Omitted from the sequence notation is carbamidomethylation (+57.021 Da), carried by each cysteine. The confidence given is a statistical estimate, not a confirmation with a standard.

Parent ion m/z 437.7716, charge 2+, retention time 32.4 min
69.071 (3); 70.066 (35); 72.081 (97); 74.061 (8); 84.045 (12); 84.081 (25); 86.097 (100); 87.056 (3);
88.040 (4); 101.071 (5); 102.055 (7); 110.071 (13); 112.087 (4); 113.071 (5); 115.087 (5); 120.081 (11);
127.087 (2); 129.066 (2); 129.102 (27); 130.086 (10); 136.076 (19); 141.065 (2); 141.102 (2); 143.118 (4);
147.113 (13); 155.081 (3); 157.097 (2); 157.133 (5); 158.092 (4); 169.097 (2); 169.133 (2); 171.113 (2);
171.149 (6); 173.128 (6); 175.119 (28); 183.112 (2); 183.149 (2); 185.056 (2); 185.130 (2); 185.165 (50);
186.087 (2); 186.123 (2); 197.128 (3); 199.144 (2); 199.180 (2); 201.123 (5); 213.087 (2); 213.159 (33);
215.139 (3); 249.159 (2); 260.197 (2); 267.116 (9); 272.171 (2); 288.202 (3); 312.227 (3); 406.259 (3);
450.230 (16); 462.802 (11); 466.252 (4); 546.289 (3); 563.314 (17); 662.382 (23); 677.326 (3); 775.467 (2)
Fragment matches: y1 = 175.12, y4 = 450.23, y5 = 563.31, y6 = 662.38, y7 = 775.47, b2 = 213.16, b3 = 312.23, y1-NH3 = 158.09, y5-NH3 = 546.29, a2 = 185.17, internal IS-CO = 173.13, internal IS-H2O = 183.11, internal IS = 201.12, immonium V = 72.08, immonium T = 74.06, immonium L/I = 86.10, immonium R-NH3 = 112.09
Likeliest peptide: VLVISTSR - secure
Precursor mass error: +0.3 ppm
Share of listed intensity explained: 58%
Cleavages seen: 5 of 7
Neutral mass: 873.529 Da
Residues whose order the peaks leave open: S5-S7

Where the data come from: Organism(s): Moorella thermoacetica ATCC 39073. The sample: strain: ATCC 39073; material: spores; treatment: sporulation at 55 °C; medium: meat liver agar; extract: total spore protein extract. Peptides were produced with trypsin as the protease. Which instrument and fragmentation? Exactive Plus and HCD.